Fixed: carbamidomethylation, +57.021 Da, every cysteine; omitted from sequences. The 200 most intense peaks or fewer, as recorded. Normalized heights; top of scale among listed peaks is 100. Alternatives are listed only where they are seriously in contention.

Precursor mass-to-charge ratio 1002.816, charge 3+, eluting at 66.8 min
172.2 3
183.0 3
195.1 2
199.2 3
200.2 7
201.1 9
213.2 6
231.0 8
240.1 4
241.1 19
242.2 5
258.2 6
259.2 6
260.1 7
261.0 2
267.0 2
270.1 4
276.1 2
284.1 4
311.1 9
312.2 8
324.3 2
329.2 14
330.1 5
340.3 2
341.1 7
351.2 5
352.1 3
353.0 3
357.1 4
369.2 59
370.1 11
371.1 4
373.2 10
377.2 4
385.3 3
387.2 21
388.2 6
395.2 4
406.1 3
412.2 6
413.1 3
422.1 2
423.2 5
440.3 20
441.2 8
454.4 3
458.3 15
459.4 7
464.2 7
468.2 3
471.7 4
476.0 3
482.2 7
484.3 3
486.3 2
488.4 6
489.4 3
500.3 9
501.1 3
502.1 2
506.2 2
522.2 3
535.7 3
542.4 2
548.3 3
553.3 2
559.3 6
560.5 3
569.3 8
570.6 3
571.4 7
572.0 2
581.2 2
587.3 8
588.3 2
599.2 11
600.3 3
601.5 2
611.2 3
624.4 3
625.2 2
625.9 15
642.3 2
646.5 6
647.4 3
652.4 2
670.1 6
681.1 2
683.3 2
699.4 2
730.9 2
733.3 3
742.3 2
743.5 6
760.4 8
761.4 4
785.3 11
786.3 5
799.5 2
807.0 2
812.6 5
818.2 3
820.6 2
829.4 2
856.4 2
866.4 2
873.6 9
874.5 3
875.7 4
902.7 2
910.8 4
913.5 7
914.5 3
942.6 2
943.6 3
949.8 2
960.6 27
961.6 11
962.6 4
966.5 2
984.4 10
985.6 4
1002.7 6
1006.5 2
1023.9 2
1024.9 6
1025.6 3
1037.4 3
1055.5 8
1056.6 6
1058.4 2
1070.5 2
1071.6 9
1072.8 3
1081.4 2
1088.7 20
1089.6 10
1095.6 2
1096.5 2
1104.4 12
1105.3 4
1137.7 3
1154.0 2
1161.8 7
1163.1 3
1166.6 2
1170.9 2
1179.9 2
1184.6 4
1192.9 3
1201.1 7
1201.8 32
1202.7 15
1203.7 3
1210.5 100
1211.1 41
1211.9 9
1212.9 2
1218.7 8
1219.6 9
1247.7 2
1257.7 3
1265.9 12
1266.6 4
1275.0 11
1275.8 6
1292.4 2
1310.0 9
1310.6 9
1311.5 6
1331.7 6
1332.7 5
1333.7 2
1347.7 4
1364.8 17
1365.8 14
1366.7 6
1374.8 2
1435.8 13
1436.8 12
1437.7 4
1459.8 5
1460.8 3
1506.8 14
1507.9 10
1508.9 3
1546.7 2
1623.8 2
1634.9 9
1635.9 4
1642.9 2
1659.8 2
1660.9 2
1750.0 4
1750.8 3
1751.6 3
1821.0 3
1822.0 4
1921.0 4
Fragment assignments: 373.2 = y3, 488.4 = y4, 760.4 = y7, 873.6 = y8, 960.6 = y9, 1089.6 = y10, 1202.7 = y11, 1436.8 = y13, 1822.0 = y17, 1921.0 = y18, 1104.4 = y21++, 1210.5 = y23++, 1275.0 = y24++, 1310.6 = y25++, 259.2 = b2, 387.2 = b3, 458.3 = b4, 587.3 = b5, 942.6 = y9-H2O, 943.6 = y9-NH3, 1071.6 = y10-H2O, 1347.7 = y12-H2O, 1201.8 = y23-H2O++, 241.1 = b2-H2O, 369.2 = b3-H2O, 440.3 = b4-H2O, 569.3 = b5-H2O, 231.0 = a2, 388.2 = b3 isotope, 588.3 = b5 isotope, 761.4 = y7 isotope, 874.5 = y8 isotope, 961.6 = y9 isotope, 1072.8 = y10-H2O isotope, 1203.7 = y11 isotope, 1437.7 = y13 isotope
Best candidate: EEQAEPDGTEVADKAAYLT(fo)SLNSADLLK (0.75); EEQAEPDGTEVADKAAYLQSLNSADLLK via the M+1 peak (0.05); EEQAEPDGTEVADKAAYLTS(fo)LNSADLLK (0.05)
Protein: Myosin-4 (MYH4, Q9Y623) | Location: 373-400

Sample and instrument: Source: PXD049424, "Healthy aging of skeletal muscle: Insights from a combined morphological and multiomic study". Taxon: Homo sapiens. The sample: material: skeletal muscle biopsy; clinical group: healthy (no neuromuscular disorder); extract: whole tissue protein lysate, tryptic digest. Enzyme used for proteolysis: trypsin. Note that the data were acquired on Orbitrap Fusion Lumos with HCD fragmentation. Fragment m/z values are accurate only to about 0.5.